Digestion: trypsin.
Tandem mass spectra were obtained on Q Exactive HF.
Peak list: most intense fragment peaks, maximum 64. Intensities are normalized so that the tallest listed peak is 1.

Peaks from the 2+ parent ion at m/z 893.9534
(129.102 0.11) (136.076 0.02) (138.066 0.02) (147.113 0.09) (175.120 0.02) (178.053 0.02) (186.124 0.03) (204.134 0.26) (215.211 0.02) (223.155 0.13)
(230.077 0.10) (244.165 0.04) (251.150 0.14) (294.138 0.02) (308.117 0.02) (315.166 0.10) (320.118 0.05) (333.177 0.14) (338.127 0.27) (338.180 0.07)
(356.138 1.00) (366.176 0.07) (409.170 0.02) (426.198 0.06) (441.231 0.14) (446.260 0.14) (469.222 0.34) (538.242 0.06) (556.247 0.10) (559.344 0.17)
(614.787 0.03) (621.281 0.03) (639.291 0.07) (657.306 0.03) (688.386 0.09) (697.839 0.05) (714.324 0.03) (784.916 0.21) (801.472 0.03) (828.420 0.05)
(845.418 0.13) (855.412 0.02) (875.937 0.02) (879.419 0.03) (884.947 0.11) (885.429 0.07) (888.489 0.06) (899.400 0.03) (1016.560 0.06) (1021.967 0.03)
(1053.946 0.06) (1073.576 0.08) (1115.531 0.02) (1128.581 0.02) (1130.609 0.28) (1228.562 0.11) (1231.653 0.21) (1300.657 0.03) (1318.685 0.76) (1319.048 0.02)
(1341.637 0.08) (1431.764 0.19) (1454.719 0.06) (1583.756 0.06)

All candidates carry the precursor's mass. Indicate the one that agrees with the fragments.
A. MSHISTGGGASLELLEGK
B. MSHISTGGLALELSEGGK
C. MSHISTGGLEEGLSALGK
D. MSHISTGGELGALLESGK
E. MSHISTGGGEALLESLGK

Answer: A

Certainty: confident
Ions assigned:
b3	356.138
y14	1318.685
b4	469.222
y12	1130.609
b3-H2O	338.127
y2	204.134
y13	1231.653
y16++	784.916
y15	1431.764
y5	559.344
y4	446.260
y3	333.177
internal-HI	251.150
internal-HI-CO	223.155
y1-H2O	129.102
b13	1228.562
p-H2O++	884.947
b5	556.247
y3-H2O	315.166
y1	147.113
y6	688.386
b14	1341.637
y11	1073.576
internal-SHI	338.180
b6-H2O	639.291
p-NH3++	885.429
y10	1016.560
b16	1583.756
b15	1454.719
b5-H2O	538.242
b13++	614.787
b10	899.400
y7	801.472
b6	657.306
y14-H2O	1300.657
b7	714.324
y2-H2O	186.124